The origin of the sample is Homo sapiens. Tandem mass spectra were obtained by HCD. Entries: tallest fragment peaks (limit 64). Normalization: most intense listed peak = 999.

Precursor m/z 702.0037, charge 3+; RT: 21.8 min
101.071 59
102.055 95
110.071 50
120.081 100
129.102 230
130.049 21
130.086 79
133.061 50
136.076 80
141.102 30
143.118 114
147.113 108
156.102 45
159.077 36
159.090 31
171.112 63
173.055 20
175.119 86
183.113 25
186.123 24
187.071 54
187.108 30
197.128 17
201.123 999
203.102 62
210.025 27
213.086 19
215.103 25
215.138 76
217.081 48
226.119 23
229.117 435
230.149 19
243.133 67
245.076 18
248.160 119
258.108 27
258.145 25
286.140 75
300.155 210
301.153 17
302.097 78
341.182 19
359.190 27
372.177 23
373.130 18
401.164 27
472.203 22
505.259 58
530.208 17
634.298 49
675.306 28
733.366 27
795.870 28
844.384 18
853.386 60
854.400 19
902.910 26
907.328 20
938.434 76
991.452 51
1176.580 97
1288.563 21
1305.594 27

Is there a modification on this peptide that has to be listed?
Yes. Modification entry: deamidation on N5.

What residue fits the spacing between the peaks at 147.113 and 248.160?
A residue mass of 101.048, that of threonine (T), matches the observed gap of 101.047.

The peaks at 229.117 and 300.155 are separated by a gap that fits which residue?
The gap comes to 71.038. The residue that fits is alanine (A), residue mass 71.037.

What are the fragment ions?
immonium Q 101.071, immonium E 102.055, y1-H2O 129.102, y1-NH3 130.086, internal AV-CO 143.118, y1 147.113, internal GE-CO 159.077, internal AV 171.112, internal N[Deamidated]G 173.055, internal GK 186.123, internal GE 187.071, internal VN[Deamidated]-CO 187.108, a2 201.123, internal VN[Deamidated] 215.103, b2 229.117, y2-H2O 230.149, y2 248.160, internal EQ 258.108, internal KE 258.145, internal AVN[Deamidated] 286.140, b3 300.155, internal N[Deamidated]GE 302.097, y3-H2O 359.190, internal VN[Deamidated]GE 401.164, y4 505.259, y5 634.298, y6 733.366, y14 2+ 795.870, y15-H2O 2+ 844.384, y15 2+ 853.386, y16 2+ 902.910, y17 2+ 938.434, y8 991.452, y10 1176.580, y11-NH3 1288.563, y11 1305.594

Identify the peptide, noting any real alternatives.
DIAVN[Deamidated]GEVEGKEEVEQETK, 99%